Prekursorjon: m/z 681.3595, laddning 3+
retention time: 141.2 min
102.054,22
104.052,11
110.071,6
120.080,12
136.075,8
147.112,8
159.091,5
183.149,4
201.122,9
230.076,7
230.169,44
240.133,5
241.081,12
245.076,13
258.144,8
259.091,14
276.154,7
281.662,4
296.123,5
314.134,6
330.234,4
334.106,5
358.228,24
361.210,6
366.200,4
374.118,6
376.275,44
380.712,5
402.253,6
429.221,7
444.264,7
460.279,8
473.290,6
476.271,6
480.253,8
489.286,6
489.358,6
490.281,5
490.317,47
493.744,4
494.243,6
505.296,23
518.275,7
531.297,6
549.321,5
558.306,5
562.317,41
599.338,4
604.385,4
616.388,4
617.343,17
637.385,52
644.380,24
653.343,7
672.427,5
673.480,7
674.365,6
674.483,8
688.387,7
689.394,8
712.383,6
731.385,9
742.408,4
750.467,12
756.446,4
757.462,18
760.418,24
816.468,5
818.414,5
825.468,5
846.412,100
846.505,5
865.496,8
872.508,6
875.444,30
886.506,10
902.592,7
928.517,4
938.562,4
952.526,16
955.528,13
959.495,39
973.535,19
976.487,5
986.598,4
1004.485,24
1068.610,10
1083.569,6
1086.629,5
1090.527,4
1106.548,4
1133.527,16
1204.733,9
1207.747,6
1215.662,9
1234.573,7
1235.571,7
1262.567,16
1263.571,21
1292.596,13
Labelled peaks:
376.28: y1 +K[+229.1629]
490.32: y2 +N
637.39: y3 +F
750.47: y4 +L
865.50: y5 +D
952.53: y6 +S
1083.57: y7 +M
402.25: b2 +[+229.1629]-AT
489.29: b3 +S
617.34: b4 +Q
674.37: b5 +G
731.39: b6 +G
846.41: b7 +D
959.50: b8 +L
1090.53: b9 +M
1292.60: b11 +SD
473.29: y2-NH3
599.34: b4-H2O
818.41: a7
230.08: internal GGD
334.11: internal MSD
104.05: immonium M
120.08: immonium F
230.17: cleaved tag
Best hit: [+229.1629]-ATSQGGDLMSDLFNK[+229.1629]
Estimated confidence: confident
PTMs: a TMT 6/10/11-plex tag on the N-terminus and a TMT 6/10/11-plex tag on K15
Monoisotopic mass: 2041.0556 Da
Precursor mass error: +0.5 ppm
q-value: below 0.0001
Observed mass: 2041.057 Da
Order not fixed by the main ion series: A1-T2

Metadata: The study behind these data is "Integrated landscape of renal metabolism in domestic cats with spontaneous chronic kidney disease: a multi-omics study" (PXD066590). The biological material was derived from Felis catus. Sample conditions: material: kidney cortex. Peptides were generated by digestion with trypsin. Spectra were acquired on Orbitrap Fusion Lumos.